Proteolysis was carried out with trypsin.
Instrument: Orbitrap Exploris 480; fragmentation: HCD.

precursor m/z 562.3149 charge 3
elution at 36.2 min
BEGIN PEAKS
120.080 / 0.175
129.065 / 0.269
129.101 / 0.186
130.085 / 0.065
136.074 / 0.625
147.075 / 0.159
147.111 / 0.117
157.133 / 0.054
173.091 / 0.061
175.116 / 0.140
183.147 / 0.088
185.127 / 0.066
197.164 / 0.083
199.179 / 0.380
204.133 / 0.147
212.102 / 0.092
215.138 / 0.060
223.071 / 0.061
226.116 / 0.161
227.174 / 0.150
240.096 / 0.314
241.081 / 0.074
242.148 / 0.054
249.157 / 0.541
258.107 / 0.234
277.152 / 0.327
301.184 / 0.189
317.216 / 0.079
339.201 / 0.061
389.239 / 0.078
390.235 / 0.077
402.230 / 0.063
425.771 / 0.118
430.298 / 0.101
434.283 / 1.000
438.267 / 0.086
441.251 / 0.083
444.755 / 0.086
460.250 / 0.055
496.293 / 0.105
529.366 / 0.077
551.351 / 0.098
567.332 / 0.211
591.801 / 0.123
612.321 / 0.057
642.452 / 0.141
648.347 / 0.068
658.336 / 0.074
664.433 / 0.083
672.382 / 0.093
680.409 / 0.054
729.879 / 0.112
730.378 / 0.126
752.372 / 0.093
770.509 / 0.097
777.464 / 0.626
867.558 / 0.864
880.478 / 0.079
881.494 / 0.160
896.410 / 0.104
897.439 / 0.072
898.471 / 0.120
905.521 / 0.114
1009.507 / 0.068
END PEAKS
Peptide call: LIYLGVSHTLADTPGK (strong, 90%)
Monoisotopic mass: 1683.9196 Da
Precursor mass error: +2.0 ppm
Share of listed intensity explained: 23%
Bonds covered: 7 of 15
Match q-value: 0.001
Observed mass: 1683.923 Da
Assignments: y1-H2O = 129.10 | y1-NH3 = 130.09 | Y immonium = 136.07 | y1 = 147.11 | a2 = 199.18 | y2 = 204.13 | b2 = 227.17 | y3 = 301.18 | b3 = 390.24 | y4 = 402.23 | y12^2+ = 591.80 | y13^2+ = 648.35 | y14^2+ = 729.88 | y14^2+ isotope = 730.38
Probable co-eluting peptide: EQPQLVILGK/2 at m/z 562.84, with b2 = 258.11 | y3 = 317.22 | y4 = 430.30 | y5 = 529.37 | y6 = 642.45 | y7 = 770.51 | y8 = 867.56